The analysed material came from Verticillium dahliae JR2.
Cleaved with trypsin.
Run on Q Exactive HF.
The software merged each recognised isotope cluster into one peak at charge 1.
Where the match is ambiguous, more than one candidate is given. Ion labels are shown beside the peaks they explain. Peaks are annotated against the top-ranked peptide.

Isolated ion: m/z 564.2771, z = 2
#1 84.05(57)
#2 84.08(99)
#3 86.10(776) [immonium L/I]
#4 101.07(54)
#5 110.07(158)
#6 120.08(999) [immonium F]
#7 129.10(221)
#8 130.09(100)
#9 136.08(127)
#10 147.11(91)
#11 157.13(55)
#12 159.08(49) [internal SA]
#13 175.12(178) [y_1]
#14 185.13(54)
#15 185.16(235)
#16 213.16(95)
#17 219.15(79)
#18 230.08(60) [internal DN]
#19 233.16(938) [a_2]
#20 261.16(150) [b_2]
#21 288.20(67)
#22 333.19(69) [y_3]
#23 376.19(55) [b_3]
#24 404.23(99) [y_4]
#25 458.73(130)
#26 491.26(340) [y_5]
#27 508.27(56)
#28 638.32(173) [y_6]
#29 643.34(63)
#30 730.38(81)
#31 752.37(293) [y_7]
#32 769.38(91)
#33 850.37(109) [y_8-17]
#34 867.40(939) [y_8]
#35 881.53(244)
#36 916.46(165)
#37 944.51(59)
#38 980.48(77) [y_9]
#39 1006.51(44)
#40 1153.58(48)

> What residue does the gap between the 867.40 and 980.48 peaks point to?
A difference of 113.08 is observed; it matches leucine or isoleucine (L/I), residue mass 113.08.

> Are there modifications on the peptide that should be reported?
Nope.

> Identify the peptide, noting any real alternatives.
FIDNFSAGTR
P(correct): 99%

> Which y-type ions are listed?
y1, y3, y4, y5, y6, y7, y8 and y9.

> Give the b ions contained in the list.
b2 and b3.

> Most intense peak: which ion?
The ion observed at m/z 120.08 is immonium F. It represents the immonium ion of phenylalanine.